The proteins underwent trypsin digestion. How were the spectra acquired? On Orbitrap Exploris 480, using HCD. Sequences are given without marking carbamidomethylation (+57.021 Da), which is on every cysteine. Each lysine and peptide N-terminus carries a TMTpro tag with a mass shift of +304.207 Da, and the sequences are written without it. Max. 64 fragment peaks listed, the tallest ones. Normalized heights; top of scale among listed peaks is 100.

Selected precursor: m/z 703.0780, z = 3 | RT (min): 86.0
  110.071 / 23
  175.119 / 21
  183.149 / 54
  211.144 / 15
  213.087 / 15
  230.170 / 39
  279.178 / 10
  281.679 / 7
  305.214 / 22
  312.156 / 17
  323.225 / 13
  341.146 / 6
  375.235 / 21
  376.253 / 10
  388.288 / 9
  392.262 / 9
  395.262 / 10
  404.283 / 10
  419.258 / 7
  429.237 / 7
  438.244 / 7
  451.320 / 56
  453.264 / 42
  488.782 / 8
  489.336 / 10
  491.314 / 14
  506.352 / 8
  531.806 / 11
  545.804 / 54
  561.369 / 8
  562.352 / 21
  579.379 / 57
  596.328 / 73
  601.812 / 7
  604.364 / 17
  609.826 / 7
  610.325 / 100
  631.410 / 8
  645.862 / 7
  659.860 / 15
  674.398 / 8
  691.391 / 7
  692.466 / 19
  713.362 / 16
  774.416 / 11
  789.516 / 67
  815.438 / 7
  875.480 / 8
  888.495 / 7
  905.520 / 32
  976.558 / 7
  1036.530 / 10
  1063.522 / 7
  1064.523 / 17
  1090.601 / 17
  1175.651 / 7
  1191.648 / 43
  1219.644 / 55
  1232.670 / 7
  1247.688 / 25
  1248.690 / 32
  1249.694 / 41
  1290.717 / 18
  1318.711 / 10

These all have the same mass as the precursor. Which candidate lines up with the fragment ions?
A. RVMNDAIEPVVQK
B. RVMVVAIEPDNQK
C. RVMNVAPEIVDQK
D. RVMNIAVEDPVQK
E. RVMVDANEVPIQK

Select E (RVMVDANEVPIQK).

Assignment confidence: almost certain
Matched peaks:
y1 451.320
y2 579.379
y3 692.466
y4 789.516
y4²⁺ 395.262
b5 905.520
b5²⁺ 453.264
b6 976.558
b6²⁺ 488.782
b7 1090.601
b7²⁺ 545.804
b8 1219.644
b8²⁺ 610.325
b9 1318.711
b9²⁺ 659.860
y2-H2O 561.369
y2-NH3 562.352
y2-NH3²⁺ 281.679
y12-NH3²⁺ 815.438
b3-NH3 674.398
b5-NH3 888.495
b8-NH3²⁺ 601.812
a8 1191.648
a9 1290.717
internal PI-CO 183.149
internal PI 211.144
whole tag 305.214